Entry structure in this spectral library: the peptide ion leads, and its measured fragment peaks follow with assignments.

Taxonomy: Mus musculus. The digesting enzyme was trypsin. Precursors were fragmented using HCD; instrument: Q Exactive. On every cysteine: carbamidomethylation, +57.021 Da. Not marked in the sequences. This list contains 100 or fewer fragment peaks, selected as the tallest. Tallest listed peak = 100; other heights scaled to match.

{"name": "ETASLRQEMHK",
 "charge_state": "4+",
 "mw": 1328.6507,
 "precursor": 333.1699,
 "mass_to_charge": [101.0716, 101.1076, 102.0556, 104.0535, 110.0719, 112.0763, 113.0716, 127.0870, 129.1027, 130.0658, 130.0867, 131.0818, 136.0763, 139.0869, 140.0709, 145.0975, 147.1131, 155.0818, 156.0770, 159.0767, 167.0818, 168.0658, 173.0927, 173.1288, 175.1194, 181.0613, 185.0925, 195.0770, 199.0715, 201.1241, 205.0979, 208.1098, 210.1254, 213.0875, 218.1513, 219.1538, 227.0669, 238.1187, 246.1823, 253.1669, 254.6424, 266.1616, 269.1070, 270.1259, 274.1877, 284.1720, 289.1333, 294.1443, 306.1599, 308.1577, 312.1557, 314.5047, 316.1298, 317.1666, 317.4171, 323.6624, 337.5105, 337.8426, 340.1498, 343.5155, 350.6638, 357.2245, 367.1950, 384.2040, 394.8753, 397.1967, 405.2291, 405.7063, 406.1967, 414.2100, 414.7118, 419.2455, 427.7198, 441.7167, 450.7227, 462.2478, 463.2404, 471.2537, 485.2832, 486.2416, 497.2508, 505.7647, 514.7701, 519.7626, 527.2976, 534.2709, 541.2830, 544.2540, 550.2892, 551.2780, 561.2594, 614.3268, 658.3344, 685.3663, 745.3673, 795.3943, 813.4011, 816.4035, 882.4251, 900.4417],
 "relInt": [10, 3, 15, 17, 42, 7, 5, 6, 32, 4, 23, 15, 5, 8, 85, 26, 43, 7, 13, 9, 21, 5, 8, 24, 44, 7, 37, 8, 6, 6, 3, 7, 4, 11, 4, 8, 6, 8, 5, 3, 5, 10, 8, 4, 6, 16, 4, 3, 54, 3, 6, 10, 15, 5, 3, 22, 5, 7, 4, 31, 3, 4, 13, 3, 3, 6, 10, 8, 7, 3, 21, 15, 11, 9, 15, 12, 5, 43, 4, 5, 4, 28, 100, 7, 4, 5, 4, 3, 15, 6, 4, 13, 4, 4, 15, 4, 3, 4, 9, 6],
 "ion": ["Imm-Q", "Imm-K", "a1", "Imm-M", "Imm-H", "", "", "", "y1-18", "", "y1-17", "", "", "", "", "", "y1", "", "", "", "", "", "", "", "", "", "", "", "", "", "", "y3^2+", "", "b2-18", "", "", "", "", "", "", "", "y2-18", "", "", "", "y2", "", "", "", "", "", "y7^3+", "", "", "", "", "", "", "", "y8^3+", "", "int. SLR", "y9^3+", "", "", "", "", "y6-18^2+", "y6-17^2+", "int. RQE", "y6^2+", "", "", "", "", "y7-18^2+", "", "y7^2+", "int. SLRQ", "", "", "y8-18^2+", "y8^2+", "", "int. LRQE", "", "y9-18^2+", "y4", "y9^2+", "", "", "", "", "", "", "", "", "", "", ""]}
Reliability: 99%

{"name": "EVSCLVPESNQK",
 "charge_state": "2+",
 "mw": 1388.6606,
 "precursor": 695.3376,
 "mass_to_charge": [96.8956, 103.3510, 105.0662, 110.0721, 120.0814, 129.1030, 130.0869, 133.0437, 136.0761, 143.1180, 147.1132, 154.9558, 183.1133, 185.1659, 201.1239, 209.1389, 211.1087, 226.1552, 229.1199, 229.2657, 241.9971, 244.1662, 248.0712, 258.1459, 260.1969, 270.1460, 274.1222, 298.1416, 304.0426, 316.1544, 329.1279, 349.1516, 361.1542, 367.1620, 389.2109, 391.2349, 433.0470, 440.1596, 442.2135, 451.1118, 458.1727, 458.2329, 460.2223, 470.2012, 476.1852, 476.2480, 480.2463, 490.1969, 498.2562, 499.2489, 509.7744, 539.2163, 543.2596, 544.2543, 553.4463, 556.2378, 561.2686, 571.2642, 572.2822, 588.2934, 589.2695, 605.2849, 609.3335, 670.3195, 684.3251, 685.3179, 688.3321, 702.2148, 702.3431, 702.4672, 761.3328, 774.8904, 801.4128, 806.8950, 914.4982, 1074.5305, 1161.5535, 1339.4260],
 "relInt": [2, 1, 1, 5, 7, 13, 5, 2, 2, 2, 10, 1, 5, 1, 21, 1, 5, 12, 7, 3, 2, 58, 7, 2, 1, 6, 1, 5, 8, 2, 1, 5, 14, 3, 1, 5, 1, 5, 1, 5, 10, 2, 6, 1, 1, 7, 8, 2, 2, 1, 1, 1, 2, 1, 1, 6, 2, 5, 2, 1, 7, 1, 1, 2, 4, 6, 2, 1, 100, 2, 2, 2, 22, 1, 11, 6, 11, 1],
 "ion": ["", "", "", "", "", "y1-18", "y1-17", "Imm-C(cam)", "", "", "y1", "", "", "", "a2", "", "b2-18", "", "b2", "", "", "", "int. SC", "y2-17", "", "", "int. CL", "b3-18", "", "b3", "", "", "int. SCL", "", "y3", "", "", "", "", "", "b4-18", "y4-18", "int. VSCL", "", "b4", "y4", "", "", "", "", "", "", "", "", "", "int. PESNQ", "a5", "b5-18", "y10-18^2+", "", "b5", "y5", "", "b6-18", "y6-18", "y6-17", "b6", "", "y6", "", "", "", "y7", "", "y8", "y9", "y10", ""]}
Reliability: 99%